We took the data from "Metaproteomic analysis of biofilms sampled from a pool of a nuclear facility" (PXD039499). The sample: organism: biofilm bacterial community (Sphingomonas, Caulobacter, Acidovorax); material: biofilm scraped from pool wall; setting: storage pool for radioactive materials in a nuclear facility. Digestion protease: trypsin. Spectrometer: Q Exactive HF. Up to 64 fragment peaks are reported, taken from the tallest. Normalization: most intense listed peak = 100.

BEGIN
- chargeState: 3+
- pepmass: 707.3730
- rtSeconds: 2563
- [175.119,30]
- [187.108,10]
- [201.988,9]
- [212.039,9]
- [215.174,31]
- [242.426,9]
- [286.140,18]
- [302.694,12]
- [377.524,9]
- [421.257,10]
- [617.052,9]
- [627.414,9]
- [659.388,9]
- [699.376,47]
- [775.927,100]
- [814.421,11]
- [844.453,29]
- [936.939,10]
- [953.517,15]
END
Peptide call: DVAFHPVTDRPLHVDFVR (confidence 90%)
Theoretical neutral mass: 2119.0963 Da | Precursor error: +0.4 ppm | Bonds covered: 6 of 17 | Residues whose order the peaks leave open: D1-V2, P6-D15, F16-V17
Fragment matches: 775.927 -> y13 2+; 175.119 -> y1; 844.453 -> y14 2+; 286.140 -> b3; 953.517 -> y16 2+; 421.257 -> y3; 187.108 -> a2